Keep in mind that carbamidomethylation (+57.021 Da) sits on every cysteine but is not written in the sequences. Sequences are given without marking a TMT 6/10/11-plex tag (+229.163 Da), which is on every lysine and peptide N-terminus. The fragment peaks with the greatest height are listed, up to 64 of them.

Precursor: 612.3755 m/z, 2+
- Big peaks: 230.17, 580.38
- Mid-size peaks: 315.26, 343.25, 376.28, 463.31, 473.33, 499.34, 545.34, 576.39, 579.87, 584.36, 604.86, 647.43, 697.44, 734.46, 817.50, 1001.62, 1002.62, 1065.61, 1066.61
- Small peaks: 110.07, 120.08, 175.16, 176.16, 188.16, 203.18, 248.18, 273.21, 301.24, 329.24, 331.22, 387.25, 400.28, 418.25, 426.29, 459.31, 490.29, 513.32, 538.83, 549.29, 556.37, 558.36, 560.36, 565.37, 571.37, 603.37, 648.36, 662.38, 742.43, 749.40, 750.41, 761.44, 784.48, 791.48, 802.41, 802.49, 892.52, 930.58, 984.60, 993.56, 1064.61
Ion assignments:
230.17  intact tag
315.26  a1
343.25  b1
376.28  y1
426.29  b2-CH4SO
463.31  y2
490.29  b2
513.32  b3-CH4SO
576.39  y3
580.38  precursor-CH4SO++
584.36  b4-CH4SO
603.37  precursor-H2O++
647.43  y4
648.36  b4
697.44  b5-CH4SO
734.46  y5
761.44  b5
784.48  b6-CH4SO
817.50  y6-CH4SO
Proposed peptide: LM[Oxidation]SAISK (confidence 99%)
PTMs: oxidation on M2
Molecular formula: C48[13C]8H100N10[15N]2O15S
Precursor mass error: +0.3 ppm
Matched intensity: 59%
Protein match: Fatty acid synthase (FASN, P49327)
Residues: 1872-1878
Taxon: Homo sapiens
Neutral mass: 1222.736 Da
Residues the ladder does not order: none

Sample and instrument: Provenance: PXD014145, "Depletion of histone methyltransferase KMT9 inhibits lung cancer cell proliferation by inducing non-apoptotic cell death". The analysed material came from Homo sapiens. Sample details: strain: A549; material: cells; time: 3 days after transfection; medium: DMEM with 10% fetal calf serum; mixed conditions: siControl and siKMT9alpha knock-down, 4 replicates each. Digestion enzyme: trypsin. For these measurements the instrument was Q Exactive and fragmentation was done by HCD.